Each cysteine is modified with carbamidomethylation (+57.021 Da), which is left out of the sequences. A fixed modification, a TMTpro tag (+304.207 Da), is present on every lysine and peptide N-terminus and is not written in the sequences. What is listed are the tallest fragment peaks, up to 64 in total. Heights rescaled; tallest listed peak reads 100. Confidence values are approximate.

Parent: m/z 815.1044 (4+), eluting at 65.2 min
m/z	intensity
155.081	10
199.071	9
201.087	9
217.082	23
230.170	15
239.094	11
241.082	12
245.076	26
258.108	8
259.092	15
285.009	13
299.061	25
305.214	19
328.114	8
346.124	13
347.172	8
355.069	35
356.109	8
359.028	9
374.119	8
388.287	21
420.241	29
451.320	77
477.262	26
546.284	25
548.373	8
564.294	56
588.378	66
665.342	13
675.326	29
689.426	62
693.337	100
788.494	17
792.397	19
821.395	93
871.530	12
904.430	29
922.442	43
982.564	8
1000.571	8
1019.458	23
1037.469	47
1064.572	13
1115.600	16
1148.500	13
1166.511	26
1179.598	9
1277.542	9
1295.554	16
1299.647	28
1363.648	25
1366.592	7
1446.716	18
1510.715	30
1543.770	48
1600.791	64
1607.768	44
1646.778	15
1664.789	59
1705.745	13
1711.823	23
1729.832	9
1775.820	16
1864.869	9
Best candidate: DGSEQTDEEAEGPFS(+79.97)DDEM(+15.99)VTHK (0.99)
Modified residues: phosphorylation on S15 and oxidation on M19
Formula: C119[13C]14H204N29[15N]4O57PS
Theoretical neutral mass: 3256.3888 Da
Precursor mass error: -0.1 ppm
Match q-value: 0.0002
Taxon: Mus musculus
Observed mass: 3256.388 Da
Assignments:
| m/z | ion |
|---|---|
| 451.320 | y1 |
| 588.378 | y2 |
| 689.426 | y3 |
| 788.494 | y4 |
| 1064.572 | y6 |
| 1179.598 | y7 |
| 1705.745 | y11 |
| 420.241 | b1 |
| 477.262 | b2 |
| 564.294 | b3 |
| 693.337 | b4 |
| 821.395 | b5 |
| 922.442 | b6 |
| 1037.469 | b7 |
| 1166.511 | b8 |
| 1295.554 | b9 |
| 1366.592 | b10 |
| 871.530 | y5-64 |
| 1000.571 | y6-64 |
| 1115.600 | y7-64 |
| 1363.648 | y9-98 |
| 1510.715 | y10-98 |
| 1607.768 | y11-98 |
| 1664.789 | y12-98 |
| 1864.869 | y14-98 |
| 546.284 | b3-18 |
| 675.326 | b4-18 |
| 904.430 | b6-18 |
| 1019.458 | b7-18 |
| 1148.500 | b8-18 |
| 1277.542 | b9-18 |
| 665.342 | a4 |
| 155.081 | int. GP |
| 199.071 | int. SE-18 |
| 201.087 | int. EA |
| 217.082 | int. SE |
| 241.082 | int. EE-18 |
| 245.076 | int. DE |
| 258.108 | int. EQ |
| 259.092 | int. EE |
| 328.114 | int. TDE-18 |
| 346.124 | int. TDE |
| 356.109 | int. DEE-18 |
| 374.119 | int. DEE |
| 305.214 | whole tag |

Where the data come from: Sample origin: Mus musculus. Sample conditions: material: chondrocytes; extract: phosphopeptide enriched (Fe-NTA); fraction: 11. Proteins were digested with trypsin. The peptides were measured on Orbitrap Fusion Lumos.